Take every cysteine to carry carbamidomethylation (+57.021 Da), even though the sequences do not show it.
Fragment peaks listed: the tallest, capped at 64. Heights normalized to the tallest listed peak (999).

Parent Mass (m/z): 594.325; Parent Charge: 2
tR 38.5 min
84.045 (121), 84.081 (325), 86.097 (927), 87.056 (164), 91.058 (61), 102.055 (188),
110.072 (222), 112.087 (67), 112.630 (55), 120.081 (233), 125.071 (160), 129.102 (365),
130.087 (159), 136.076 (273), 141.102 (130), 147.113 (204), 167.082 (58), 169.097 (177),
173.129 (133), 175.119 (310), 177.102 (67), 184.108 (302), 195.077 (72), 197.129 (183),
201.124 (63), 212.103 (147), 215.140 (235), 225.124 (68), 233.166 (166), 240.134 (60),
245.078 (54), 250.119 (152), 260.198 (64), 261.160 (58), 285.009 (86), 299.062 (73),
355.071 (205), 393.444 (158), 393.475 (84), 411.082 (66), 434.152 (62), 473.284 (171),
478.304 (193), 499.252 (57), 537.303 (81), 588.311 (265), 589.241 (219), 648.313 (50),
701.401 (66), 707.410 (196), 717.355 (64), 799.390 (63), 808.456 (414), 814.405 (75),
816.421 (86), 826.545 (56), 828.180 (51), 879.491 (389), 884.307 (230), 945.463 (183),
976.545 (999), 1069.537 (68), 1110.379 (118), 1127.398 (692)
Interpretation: NPPATTQFALK
Reliability: 99%
Elemental formula: C54H86N14O16
Theoretical neutral mass: 1186.6346 Da
Species: Schistosoma mansoni
Neutral mass: 1186.635 Da
Peak annotations: y(1)+ (147.113); y(2)+ (260.198); y(4)+ (478.304); y(6)+ (707.410); y(7)+ (808.456); y(8)+ (879.491); y(9)+ (976.545); y(10)++ (537.303); b(2)+ (212.103); y(1)-H2O+ (129.102); y(1)-NH3+ (130.087); b(2)-NH3+ (195.077); a(1)+ (87.056); a(2)+ (184.108); int. PATTQ (499.252); Q-NH3 immonium (84.045); K-NH3 immonium (84.081); L/I immonium (86.097); F immonium (120.081)
Probable co-eluting peptide: ELEDIDAVQR, charge 2, m/z 594.30; its peaks: y(1)+ (175.119); y(4)+ (473.284); y(5)+ (588.311); y(7)+ (816.421); y(8)+ (945.463)

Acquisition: The sample is from Schistosoma mansoni. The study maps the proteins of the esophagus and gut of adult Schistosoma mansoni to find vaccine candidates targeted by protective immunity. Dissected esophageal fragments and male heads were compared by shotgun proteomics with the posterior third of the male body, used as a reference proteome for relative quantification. Conditions of this sample: material: esophageal fragment; time: adult, 45 days after mouse infection. Enzymatic digestion was performed using trypsin.